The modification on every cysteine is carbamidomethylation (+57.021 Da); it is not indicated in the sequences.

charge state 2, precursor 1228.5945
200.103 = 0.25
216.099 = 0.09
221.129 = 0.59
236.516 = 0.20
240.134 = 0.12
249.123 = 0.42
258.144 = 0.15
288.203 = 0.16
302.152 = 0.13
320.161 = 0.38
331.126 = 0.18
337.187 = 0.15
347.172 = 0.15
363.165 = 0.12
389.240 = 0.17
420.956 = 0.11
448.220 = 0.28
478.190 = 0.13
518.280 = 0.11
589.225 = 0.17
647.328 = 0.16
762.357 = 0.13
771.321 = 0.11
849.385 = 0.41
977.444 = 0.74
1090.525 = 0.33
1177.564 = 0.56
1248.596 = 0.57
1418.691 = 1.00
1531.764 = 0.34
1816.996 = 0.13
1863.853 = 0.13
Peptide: TFAQFSQDIGLASLGASDEEIEK
Reliability: 0.99
Close rivals: none close
Chemical formula: C107H166N26O40; Calculated mass: 2455.1755 Da; Share of listed intensity explained: 84%; Cleavages seen: 14 of 22; Precursor neutral mass: 2455.174 Da; Stretches of unproven order: T1-F2, F5-D8, G10-L11, G15-A16, I21-K23
Peak identities:
200.103 AQ internal
216.099 SQ internal
221.129 a2
249.123 b2
258.144 y2-H2O
302.152 b3-H2O
320.161 b3
331.126 SQD internal
347.172 FAQ internal
363.165 QFS internal
389.240 y3
448.220 b4
518.280 y4
647.328 y5
762.357 y6
849.385 y7
977.444 y9
1090.525 y10
1177.564 y11
1248.596 y12
1418.691 y14
1531.764 y15

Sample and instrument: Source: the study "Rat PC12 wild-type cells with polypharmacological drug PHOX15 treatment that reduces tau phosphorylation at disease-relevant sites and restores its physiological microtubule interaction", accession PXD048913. The sample was prepared from Rattus norvegicus. The study tests whether the 2-phenyloxazole compound PHOX15, which inhibits tau aggregation and the tau kinases GSK3β and Cdk5, changes protein levels and phosphorylation in neuronal cells. Neuronally differentiated rat PC12 cells were treated with PHOX15 or DMSO carrier and analysed by label-free proteomics and TiO2-enriched phosphoproteomics. Protein cleavage by trypsin. Mass spectrometer used: Q Exactive.